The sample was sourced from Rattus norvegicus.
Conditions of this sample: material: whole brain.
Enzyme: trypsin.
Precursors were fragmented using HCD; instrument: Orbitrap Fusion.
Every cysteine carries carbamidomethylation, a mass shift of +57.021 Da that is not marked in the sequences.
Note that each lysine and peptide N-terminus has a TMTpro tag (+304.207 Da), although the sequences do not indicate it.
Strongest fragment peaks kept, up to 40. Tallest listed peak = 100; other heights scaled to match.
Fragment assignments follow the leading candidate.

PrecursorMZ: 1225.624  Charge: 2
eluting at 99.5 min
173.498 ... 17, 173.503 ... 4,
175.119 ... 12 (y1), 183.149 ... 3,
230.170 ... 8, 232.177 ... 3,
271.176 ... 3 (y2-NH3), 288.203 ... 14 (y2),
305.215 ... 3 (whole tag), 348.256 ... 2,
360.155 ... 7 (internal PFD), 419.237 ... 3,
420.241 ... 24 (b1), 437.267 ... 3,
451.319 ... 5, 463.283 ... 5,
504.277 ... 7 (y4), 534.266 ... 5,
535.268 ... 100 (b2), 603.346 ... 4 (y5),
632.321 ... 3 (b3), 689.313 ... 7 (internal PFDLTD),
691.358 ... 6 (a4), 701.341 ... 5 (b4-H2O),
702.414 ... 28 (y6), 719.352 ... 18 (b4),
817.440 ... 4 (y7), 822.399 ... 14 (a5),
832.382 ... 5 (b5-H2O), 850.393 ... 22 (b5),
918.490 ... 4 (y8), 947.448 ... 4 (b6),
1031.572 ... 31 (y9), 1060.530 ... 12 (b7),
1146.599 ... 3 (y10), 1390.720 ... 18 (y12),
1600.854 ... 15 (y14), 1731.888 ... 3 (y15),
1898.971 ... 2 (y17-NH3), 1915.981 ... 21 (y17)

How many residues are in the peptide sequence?
Residues: 19.

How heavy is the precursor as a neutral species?
The m/z less the proton mass (1.00728), all multiplied by 2, is 2449.233 Da.

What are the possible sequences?
DDPSMPLPFDLTDVVSEIR, almost certain, 99%

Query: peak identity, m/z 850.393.
The ion b5 accounts for m/z 850.393: the first 5 residues (DDPSM), charge 1+.

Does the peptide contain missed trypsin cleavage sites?
The peptide contains none.

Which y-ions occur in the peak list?
y1, y2, y4, y5, y6, y7, y8, y9, y10, y12, y14, y15 and y17.